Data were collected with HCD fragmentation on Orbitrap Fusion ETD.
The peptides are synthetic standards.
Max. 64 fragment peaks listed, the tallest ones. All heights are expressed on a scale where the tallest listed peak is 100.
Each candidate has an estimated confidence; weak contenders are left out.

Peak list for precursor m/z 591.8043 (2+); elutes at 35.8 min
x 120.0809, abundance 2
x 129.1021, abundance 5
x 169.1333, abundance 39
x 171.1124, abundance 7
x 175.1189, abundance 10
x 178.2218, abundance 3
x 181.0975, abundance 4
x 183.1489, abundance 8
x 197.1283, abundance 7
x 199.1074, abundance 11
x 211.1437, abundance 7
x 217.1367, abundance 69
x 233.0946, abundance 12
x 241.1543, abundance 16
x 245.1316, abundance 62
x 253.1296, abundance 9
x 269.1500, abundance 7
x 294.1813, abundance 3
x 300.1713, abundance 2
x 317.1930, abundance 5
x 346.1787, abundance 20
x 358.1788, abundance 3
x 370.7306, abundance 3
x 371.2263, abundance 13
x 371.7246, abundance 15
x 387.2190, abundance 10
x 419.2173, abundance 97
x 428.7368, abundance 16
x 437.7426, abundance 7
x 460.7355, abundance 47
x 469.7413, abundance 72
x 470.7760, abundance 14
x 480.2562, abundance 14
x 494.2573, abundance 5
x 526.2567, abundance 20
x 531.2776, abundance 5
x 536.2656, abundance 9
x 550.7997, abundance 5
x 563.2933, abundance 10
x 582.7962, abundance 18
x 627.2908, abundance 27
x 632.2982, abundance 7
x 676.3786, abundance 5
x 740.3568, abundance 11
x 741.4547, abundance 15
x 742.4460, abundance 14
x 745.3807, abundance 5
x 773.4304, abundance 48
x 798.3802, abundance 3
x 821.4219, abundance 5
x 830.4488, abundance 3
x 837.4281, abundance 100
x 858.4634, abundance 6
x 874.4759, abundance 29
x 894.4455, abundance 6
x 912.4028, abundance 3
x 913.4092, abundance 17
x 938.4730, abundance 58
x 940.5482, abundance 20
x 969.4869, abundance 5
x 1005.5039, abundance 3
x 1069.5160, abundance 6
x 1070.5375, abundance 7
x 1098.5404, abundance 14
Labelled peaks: {"y1": 175.1189, "y3": 317.1930, "y4": 480.2562, "y5": 627.2908, "y7": 837.4281, "y7 2+": 419.2173, "y8": 938.4730, "y8 2+": 469.7413, "y9": 1069.5160, "b2": 245.1316, "b3": 346.1787, "y5-CH4SO": 563.2933, "y6-CH4SO": 676.3786, "y7-CH4SO": 773.4304, "y7-CH4SO 2+": 387.2190, "y8-CH4SO": 874.4759, "y8-CH4SO 2+": 437.7426, "y8-H2O 2+": 460.7355, "y9-CH4SO": 1005.5039, "y9-H2O 2+": 526.2567, "a2": 217.1367, "precursor-H2O 2+": 582.7962, "int(TP-CO)": 171.1124, "int(TP-H2O)": 181.0975, "int(PI-CO)": 183.1489, "int(TP)": 199.1074, "int(PI)": 211.1437, "int(MT)": 233.0946, "int(PIM[+15.9949])": 358.1788}
Leading candidate: LMTPIM[+15.9949]YAAR (0.99)
Modified residues: oxidation on M6; Mass error: +0.3 ppm; Intensity explained: 71%; Bond coverage: 7 of 9; Residues whose order the peaks leave open: P4-I5